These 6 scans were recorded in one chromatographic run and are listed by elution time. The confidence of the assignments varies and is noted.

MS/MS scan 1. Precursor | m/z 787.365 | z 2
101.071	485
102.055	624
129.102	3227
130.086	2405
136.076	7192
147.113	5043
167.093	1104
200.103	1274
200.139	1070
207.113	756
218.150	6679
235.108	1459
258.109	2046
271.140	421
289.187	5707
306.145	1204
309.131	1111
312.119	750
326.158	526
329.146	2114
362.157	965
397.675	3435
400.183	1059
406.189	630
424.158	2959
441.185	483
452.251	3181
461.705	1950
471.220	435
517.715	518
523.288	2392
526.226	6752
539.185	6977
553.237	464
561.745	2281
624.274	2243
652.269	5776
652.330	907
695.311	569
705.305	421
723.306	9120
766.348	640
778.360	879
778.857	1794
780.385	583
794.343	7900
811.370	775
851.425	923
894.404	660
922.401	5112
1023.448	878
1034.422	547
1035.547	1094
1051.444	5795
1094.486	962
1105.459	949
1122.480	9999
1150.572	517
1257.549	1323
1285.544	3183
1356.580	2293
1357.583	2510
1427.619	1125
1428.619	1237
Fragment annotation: 147.113 = y1 +K | 218.150 = y2 +A | 289.187 = y3 +A | 452.251 = y4 +Y | 523.288 = y5 +A | 652.330 = y6 +E | 780.385 = y7 +Q | 851.425 = y8 +A | 1035.547 = y10 +IA | 539.185 = b4 | 652.269 = b5 +I | 723.306 = b6 +A | 794.343 = b7 +A | 397.675 = b7++ | 922.401 = b8 +Q | 461.705 = b8++ | 1051.444 = b9 +E | 526.226 = b9++ | 1122.480 = b10 +A | 561.745 = b10++ | 1285.544 = b11 +Y | 1356.580 = b12 +A | 1427.619 = b13 +A | 129.102 = y1-H2O | 130.086 = y1-NH3 | 200.139 = y2-H2O | 1034.422 = b9-NH3 | 517.715 = b9-NH3++ | 1105.459 = b10-NH3 | 553.237 = b10-NH3++ | 624.274 = a5 | 695.311 = a6 | 766.348 = a7 | 894.404 = a8 | 1023.448 = a9 | 1094.486 = a10 | 1257.549 = a11 | 778.360 = precursor-H2O++ | 778.857 = precursor-NH3++ | 200.103 = int(AQ) | 207.113 = int(AY-CO) | 235.108 = int(AY) | 258.109 = int(QE) | 271.140 = int(AAQ) | 306.145 = int(AYA) | 329.146 = int(AQE) | 400.183 = int(AAQE) | 101.071 = imm Q | 102.055 = imm E | 136.076 = imm Y | 1357.583 = b12 isotope | 1428.619 = b13 isotope
Candidate peptides:
- (carb)-HNDEIAAQEAYAAK | low
- (carb)-HNEDIAAQEAYAAK | very low
These differ by one swap of neighbours.
Measured neutral mass: 1572.715 Da

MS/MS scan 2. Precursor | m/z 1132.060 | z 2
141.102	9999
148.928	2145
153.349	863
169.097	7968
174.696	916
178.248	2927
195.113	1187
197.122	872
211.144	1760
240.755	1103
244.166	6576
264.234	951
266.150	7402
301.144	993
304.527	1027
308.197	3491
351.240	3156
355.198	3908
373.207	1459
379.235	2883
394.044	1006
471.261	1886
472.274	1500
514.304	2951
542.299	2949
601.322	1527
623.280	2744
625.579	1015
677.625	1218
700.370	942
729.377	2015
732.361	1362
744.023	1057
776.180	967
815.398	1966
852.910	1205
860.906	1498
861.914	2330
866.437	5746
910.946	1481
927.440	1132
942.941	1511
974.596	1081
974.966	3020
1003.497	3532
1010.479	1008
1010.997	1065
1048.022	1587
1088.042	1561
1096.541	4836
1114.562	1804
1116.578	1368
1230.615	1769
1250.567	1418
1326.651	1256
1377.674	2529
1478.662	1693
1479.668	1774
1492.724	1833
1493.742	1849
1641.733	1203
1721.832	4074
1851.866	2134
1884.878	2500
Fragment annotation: 244.166 = y2 +PK | 373.207 = y3 +E | 472.274 = y4 +V | 601.322 = y5 +E | 729.377 = y6 +Q | 866.437 = y7 +H | 1003.497 = y8 +H | 1116.578 = y9 +L | 1230.615 = y10 +N | 1377.674 = y11 +F | 1492.724 = y12 +D | 1721.832 = y14 +TQ | 1884.878 = y15 +Y | 942.941 = y15++ | 1048.022 = y17++ +PI | 1096.541 = y18++ +P | 169.097 = b2 +AP | 266.150 = b3 +P | 379.235 = b4 +I | 542.299 = b5 +Y | 1010.479 = b17++ | 355.198 = y3-H2O | 852.910 = y14-NH3++ | 1088.042 = y18-NH3++ | 141.102 = a2 | 351.240 = a4 | 514.304 = a5 | 195.113 = int(PP) | 211.144 = int(PI) | 308.197 = int(PPI) | 471.261 = int(PPIY) | 700.370 = int(PPIYTQ)
Candidate peptides:
- APPIYTQDFNLHHQEVEPK | high
Measured neutral mass: 2262.105 Da

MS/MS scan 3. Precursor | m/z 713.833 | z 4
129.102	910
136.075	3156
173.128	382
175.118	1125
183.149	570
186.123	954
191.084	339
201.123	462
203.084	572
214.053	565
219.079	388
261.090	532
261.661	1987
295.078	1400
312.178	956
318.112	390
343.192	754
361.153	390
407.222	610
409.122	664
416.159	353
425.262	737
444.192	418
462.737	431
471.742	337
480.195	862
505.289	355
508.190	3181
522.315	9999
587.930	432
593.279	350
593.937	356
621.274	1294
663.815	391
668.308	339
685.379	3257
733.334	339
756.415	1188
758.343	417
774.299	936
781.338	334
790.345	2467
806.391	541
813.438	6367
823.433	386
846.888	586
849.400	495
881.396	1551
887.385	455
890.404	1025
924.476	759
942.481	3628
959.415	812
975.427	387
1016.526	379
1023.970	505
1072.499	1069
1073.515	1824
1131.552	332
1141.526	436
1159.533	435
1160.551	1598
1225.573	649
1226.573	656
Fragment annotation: 175.118 = y1 +R | 312.178 = y2 +H | 425.262 = y3 +I | 522.315 = y4 +P | 261.661 = y4++ | 685.379 = y5 +Y | 343.192 = y5++ | 756.415 = y6 +A | 813.438 = y7 +G | 407.222 = y7++ | 942.481 = y8 +E | 471.742 = y8++ | 1073.515 = y9 +M | 1160.551 = y10 +S | 1023.970 = y18++ | 295.078 = b2 +MM(diox) | 409.122 = b3 +N | 508.190 = b4 +V | 621.274 = b5 +I | 806.391 = b7 +GK | 1016.526 = b9 +PI | 1131.552 = b10 +D | 668.308 = b12++ +GM(ox) | 790.345 = b14++ +ED | 846.888 = b15++ +L | 890.404 = b16++ +S | 505.289 = y4-NH3 | 924.476 = y8-H2O | 462.737 = y8-H2O++ | 781.338 = b14-H2O++ | 881.396 = b16-H2O++ | 480.195 = a4 | 593.279 = a5 | 173.128 = int(LS-CO) | 186.123 = int(GK) | 191.084 = int(SM-CO) | 201.123 = int(LS) | 219.079 = int(SM) | 261.090 = int(ME) | 318.112 = int(MEG) | 136.075 = imm Y
Candidate peptides:
- MM(diox)NVIGKPIDGM(ox)EDLSMEGAYPIHR | low
- M(diox)MNVIGKPIDGM(ox)EDLSMEGAYPIHR | very low
The doubt is over which residue is modified.
Source protein: ATP synthase subunit beta (atpD, A0A0H5B424) | Protein's organism: Prevotella intermedia | Measured neutral mass: 2851.303 Da

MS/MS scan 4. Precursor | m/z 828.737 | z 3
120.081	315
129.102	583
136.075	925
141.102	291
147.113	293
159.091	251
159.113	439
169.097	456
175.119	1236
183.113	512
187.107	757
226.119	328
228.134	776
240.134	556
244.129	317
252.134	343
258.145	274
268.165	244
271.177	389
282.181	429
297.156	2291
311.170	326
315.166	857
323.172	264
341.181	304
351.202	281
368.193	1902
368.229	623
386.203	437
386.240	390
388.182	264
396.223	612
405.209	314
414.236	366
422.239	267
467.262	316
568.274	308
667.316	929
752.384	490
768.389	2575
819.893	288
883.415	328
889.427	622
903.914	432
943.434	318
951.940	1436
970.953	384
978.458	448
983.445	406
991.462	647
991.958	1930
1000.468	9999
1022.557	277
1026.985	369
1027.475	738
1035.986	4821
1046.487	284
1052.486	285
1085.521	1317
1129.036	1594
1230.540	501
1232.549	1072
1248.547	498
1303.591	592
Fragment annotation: 175.119 = y1 +R | 405.209 = y3 +TE | 568.274 = y4 +Y | 768.389 = y6 +TV | 883.415 = y7 +D | 1046.487 = y8 +Y | 1248.547 = y9 +W(ox) | 951.940 = y14++ | 1000.468 = y15++ +P | 1035.986 = y16++ +A | 1085.521 = y17++ +V | 1129.036 = y18++ +S | 228.134 = b3 +AGV | 315.166 = b4 +S | 414.236 = b5 +V | 388.182 = y3-NH3 | 1230.540 = y9-H2O | 943.434 = y14-NH3++ | 991.462 = y15-H2O++ | 991.958 = y15-NH3++ | 1026.985 = y16-H2O++ | 1027.475 = y16-NH3++ | 297.156 = b4-H2O | 396.223 = b5-H2O | 467.262 = b6-H2O | 386.240 = a5 | 141.102 = int(AP-CO) | 159.113 = int(VS-CO) | 169.097 = int(AP) | 187.107 = int(VS) | 226.119 = int(GVS-H2O) | 240.134 = int(SVA-H2O) | 244.129 = int(GVS) | 258.145 = int(SVA) | 268.165 = int(VAP) | 752.384 = int(PPTNWR) | 136.075 = imm Y | 159.091 = imm W
Candidate peptides:
- AGVSVAPPTNWRW(ox)YDTVYTER | low
- AGVSVAPPTNW(ox)RWYDTVYTER | very low
The doubt is over which residue is modified.
Measured neutral mass: 2483.189 Da

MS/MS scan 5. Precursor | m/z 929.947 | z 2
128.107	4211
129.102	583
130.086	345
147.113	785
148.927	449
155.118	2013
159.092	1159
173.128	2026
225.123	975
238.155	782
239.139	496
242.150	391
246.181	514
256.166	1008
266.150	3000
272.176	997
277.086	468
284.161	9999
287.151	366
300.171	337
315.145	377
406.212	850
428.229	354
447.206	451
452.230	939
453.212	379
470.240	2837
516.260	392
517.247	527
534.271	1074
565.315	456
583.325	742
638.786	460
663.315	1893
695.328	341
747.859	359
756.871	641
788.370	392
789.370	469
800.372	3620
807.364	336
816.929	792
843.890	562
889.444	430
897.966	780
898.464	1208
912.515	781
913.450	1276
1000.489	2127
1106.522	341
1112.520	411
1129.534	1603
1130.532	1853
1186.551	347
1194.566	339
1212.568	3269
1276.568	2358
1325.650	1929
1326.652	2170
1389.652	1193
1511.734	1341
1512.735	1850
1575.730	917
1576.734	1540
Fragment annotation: 147.113 = y1 +K | 246.181 = y2 +V | 406.212 = y3 +C(cam) | 534.271 = y4 +Q | 663.315 = y5 +E | 800.372 = y6 +H | 913.450 = y7 +I | 1000.489 = y8 +S | 1129.534 = y9 +E | 1276.568 = y10 +M(ox) | 638.786 = y10++ | 1389.652 = y11 +I | 695.328 = y11++ | 1575.730 = y12 +W | 788.370 = y12++ | 284.161 = b2 +(ac)-LQ | 470.240 = b3 +W | 583.325 = b4 +I | 807.364 = b12++ | 129.102 = y1-H2O | 130.086 = y1-NH3 | 516.260 = y4-H2O | 517.247 = y4-NH3 | 1212.568 = y10-CH4SO | 1325.650 = y11-CH4SO | 1511.734 = y12-CH4SO | 843.890 = y13-NH3++ | 266.150 = b2-H2O | 452.230 = b3-H2O | 453.212 = b3-NH3 | 565.315 = b4-H2O | 128.107 = a1 | 256.166 = a2 | 272.176 = int(WI-CO) | 277.086 = int(M(ox)E) | 287.151 = int(QW-CO) | 300.171 = int(WI) | 315.145 = int(QW) | 428.229 = int(QWI) | 447.206 = int(WIM(ox)) | 159.092 = imm W | 1130.532 = y9 isotope | 1326.652 = y11-CH4SO isotope | 1512.735 = y12-CH4SO isotope | 1576.734 = y12 isotope
Candidate peptides:
- (ac)-LQWIM(ox)ESIHEQC(cam)VK | low
Measured neutral mass: 1857.879 Da

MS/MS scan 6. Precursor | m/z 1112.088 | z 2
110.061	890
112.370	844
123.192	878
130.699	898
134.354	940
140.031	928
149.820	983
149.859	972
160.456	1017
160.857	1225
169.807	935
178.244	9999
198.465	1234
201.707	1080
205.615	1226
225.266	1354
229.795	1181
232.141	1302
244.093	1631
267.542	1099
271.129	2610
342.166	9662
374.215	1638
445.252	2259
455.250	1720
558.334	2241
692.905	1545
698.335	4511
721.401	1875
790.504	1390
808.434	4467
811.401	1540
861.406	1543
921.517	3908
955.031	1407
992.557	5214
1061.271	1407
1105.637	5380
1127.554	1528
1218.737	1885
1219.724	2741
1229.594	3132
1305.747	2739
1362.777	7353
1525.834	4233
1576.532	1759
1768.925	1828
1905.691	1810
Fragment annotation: 374.215 = y3 +AQR | 445.252 = y4 +A | 558.334 = y5 +I | 721.401 = y6 +Y | 808.434 = y7 +S | 921.517 = y8 +L | 992.557 = y9 +A | 1105.637 = y10 +L | 1305.747 = y12 +SI | 1362.777 = y13 +G | 1525.834 = y14 +Y | 1768.925 = y16 +NE | 271.129 = b2 +(ac)-LD | 342.166 = b3 +A | 455.250 = b4 +I | 698.335 = b6 +NE | 861.406 = b7 +Y | 244.093 = int(NE)
Candidate peptides:
- (ac)-LDAINEYGSILALSYIAAQR | fairly high
Measured neutral mass: 2222.161 Da

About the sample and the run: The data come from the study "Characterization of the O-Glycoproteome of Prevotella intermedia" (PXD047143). Taxonomy: Prevotella intermedia ATCC 25611 = DSM 20706. Conditions of this sample: strain: ATCC 25611. The sample was digested using trypsin. The instrument in this experiment was Orbitrap Fusion Lumos.